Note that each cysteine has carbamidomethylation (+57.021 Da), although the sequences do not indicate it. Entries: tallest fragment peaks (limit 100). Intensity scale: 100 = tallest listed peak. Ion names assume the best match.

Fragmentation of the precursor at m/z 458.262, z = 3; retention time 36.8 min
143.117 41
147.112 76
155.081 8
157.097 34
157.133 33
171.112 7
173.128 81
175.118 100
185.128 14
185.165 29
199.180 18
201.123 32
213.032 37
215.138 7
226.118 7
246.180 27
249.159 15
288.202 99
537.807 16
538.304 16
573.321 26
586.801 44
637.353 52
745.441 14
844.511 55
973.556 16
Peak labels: 147.112: y1 | 844.511: y7 | 637.353: y12^2+ | 157.097: b2 | 246.180: y2 | 573.321: y10^2+ | 538.304: y9^2+ iso1 | 973.556: y8 | 537.807: y9^2+ | 745.441: y6
Ranked matches:
1) VGAATEVELKEVK (0.99)
Chemical formula: C60H105N15O21
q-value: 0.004

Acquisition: Dental calculus demineralised in 0.5 M EDTA, reduced, alkylated, trypsin digested via FASP (Z samples) or SP3 (DA samples), C18 StageTip clean-up; nanoLC C18 HSS T3, data-dependent HCD top-12 on Q Exactive or Q Exactive HF. Enzyme: trypsin. Note that the instrument was Q Exactive HF.